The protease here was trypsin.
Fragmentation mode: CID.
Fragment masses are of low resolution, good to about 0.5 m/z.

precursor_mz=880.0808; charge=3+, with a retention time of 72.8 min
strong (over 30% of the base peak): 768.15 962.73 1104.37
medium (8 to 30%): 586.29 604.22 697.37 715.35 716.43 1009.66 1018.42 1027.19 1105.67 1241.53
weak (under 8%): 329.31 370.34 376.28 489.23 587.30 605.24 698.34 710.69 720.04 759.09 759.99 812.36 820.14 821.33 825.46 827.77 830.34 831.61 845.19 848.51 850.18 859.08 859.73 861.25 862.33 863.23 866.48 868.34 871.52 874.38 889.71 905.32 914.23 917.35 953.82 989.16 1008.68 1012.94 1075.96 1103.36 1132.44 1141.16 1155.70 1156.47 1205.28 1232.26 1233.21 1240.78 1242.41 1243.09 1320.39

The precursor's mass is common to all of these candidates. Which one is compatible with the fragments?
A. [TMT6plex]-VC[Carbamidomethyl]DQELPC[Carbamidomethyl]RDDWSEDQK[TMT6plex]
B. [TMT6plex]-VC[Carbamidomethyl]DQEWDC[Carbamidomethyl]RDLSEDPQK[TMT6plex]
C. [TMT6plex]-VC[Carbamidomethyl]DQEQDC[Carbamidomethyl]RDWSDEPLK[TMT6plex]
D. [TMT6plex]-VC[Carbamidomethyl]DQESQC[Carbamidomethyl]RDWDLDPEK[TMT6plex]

Answer: C ([TMT6plex]-VC[Carbamidomethyl]DQEQDC[Carbamidomethyl]RDWSDEPLK[TMT6plex]).

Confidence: 99%
Explained peaks: y1 (376.28) | y3 (586.29) | y3 iso1 (587.30) | b3 (604.22) | b3 iso1 (605.24) | y4-H2O (697.37) | b9++ (710.69) | y4 (715.35) | y4 iso1 (716.43) | b10++ or y10++ (768.15) | y6 (917.35) | b13++ (962.73) | y14++ or b14-NH3++ (1018.42) | b14++ (1027.19) | y7 (1103.36) | b7 (1104.37) | y16++ (1155.70)